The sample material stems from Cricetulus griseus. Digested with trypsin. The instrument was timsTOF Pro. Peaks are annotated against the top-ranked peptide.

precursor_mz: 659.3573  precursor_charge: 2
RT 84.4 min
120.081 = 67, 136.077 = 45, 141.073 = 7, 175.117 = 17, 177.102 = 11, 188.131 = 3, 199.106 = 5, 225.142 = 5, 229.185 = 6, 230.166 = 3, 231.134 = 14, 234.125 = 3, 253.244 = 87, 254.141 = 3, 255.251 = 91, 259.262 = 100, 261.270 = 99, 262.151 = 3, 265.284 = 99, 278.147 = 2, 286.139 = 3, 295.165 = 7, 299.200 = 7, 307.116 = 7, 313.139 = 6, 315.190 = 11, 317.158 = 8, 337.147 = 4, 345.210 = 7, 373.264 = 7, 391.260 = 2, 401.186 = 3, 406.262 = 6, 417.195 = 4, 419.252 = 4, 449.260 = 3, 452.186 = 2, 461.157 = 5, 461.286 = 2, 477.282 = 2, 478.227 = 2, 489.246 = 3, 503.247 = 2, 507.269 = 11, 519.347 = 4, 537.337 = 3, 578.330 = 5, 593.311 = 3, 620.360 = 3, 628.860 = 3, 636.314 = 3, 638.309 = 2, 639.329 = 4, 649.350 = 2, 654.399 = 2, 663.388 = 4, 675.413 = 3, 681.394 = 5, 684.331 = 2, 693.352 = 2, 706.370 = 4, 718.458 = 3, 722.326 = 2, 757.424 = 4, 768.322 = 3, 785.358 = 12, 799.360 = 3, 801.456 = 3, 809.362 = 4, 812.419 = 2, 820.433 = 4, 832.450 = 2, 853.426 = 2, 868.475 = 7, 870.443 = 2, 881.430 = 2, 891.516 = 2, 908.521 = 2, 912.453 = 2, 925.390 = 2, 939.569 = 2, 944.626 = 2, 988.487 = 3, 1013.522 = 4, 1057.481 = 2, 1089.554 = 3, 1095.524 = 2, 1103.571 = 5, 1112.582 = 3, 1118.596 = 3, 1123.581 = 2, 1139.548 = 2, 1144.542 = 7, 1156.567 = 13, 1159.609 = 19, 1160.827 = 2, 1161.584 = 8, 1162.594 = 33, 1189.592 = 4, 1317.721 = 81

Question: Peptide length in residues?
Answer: Length: 8 residues.

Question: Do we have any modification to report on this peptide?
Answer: Yes, the following: a TMTpro tag on the N-terminus.

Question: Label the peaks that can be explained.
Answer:
175.117	y1 +R
507.269	y4 +GFQ
254.141	y4++
636.314	y5 +E
799.360	y6 +Y
912.453	y7 +L
406.262	b1 +[+304.2071]-T
519.347	b2 +L
868.475	b5 +YEG
1317.721	prec
120.081	immonium F
136.077	immonium Y

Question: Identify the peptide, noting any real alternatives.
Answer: [+304.2071]-TLYEGFQR, probability 98%

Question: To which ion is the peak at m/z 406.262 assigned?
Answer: m/z: 406.262 | Ion: b1 | Description: the first residue (T), charge 1+

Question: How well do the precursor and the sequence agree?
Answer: Calc. m/z 659.3597, error -3.7 ppm.